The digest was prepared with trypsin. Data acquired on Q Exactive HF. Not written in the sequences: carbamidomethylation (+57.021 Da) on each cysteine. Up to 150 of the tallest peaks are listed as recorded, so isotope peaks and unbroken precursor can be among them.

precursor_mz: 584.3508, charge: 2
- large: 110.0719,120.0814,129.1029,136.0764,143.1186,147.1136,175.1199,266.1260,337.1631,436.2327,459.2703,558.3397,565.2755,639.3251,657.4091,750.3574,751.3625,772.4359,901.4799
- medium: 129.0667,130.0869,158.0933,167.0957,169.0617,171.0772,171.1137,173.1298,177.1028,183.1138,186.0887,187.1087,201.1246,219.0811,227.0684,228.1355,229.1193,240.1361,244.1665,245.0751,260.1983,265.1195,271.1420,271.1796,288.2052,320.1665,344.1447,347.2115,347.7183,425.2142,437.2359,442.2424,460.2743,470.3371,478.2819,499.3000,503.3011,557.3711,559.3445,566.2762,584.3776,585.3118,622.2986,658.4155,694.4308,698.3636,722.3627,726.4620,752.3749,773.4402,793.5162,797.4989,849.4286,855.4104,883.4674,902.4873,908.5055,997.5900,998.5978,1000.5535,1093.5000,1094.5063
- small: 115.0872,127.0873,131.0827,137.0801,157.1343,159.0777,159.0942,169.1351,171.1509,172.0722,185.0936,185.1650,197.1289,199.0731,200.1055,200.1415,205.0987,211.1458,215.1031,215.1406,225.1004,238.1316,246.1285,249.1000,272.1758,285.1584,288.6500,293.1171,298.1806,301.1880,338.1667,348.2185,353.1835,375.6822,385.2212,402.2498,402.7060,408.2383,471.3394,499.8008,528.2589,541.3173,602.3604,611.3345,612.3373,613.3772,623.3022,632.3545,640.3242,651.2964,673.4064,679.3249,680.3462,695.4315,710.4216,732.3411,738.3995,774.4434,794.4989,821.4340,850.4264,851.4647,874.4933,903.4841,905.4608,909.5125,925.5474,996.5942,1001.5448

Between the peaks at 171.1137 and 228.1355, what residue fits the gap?
That is a gap of 57.0218, so it matches glycine (G) (residue mass 57.0215).

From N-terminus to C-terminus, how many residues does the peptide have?
It contains 11 residues.

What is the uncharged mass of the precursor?
The neutral mass is 1166.687 Da, from (m/z − 1.00728) × 2.

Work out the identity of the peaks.
a2	143.12
Imm-F	120.08
Imm-H	110.07
y1-H2O	129.10
y1	147.11
b2	171.11
y1-NH3	130.09
b3	228.14
y6	694.43
y4	470.34
y2	260.20
y5	557.37
y9	997.59
b9	908.51
y9(2+)	499.30
y6(2+)	347.72
b7	698.36
y9+i	998.60
y6+i	695.43
a3	200.14
b9+i	909.51
b6	611.33
y9(2+)+i	499.80
int(SPL)	298.18
y6(2+)+i	348.22
y4+i	471.34

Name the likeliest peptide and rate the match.
AVGFVHSPLLK (prob. 85%); or something else (prob. 15%)

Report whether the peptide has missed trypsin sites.
No missed cleavages.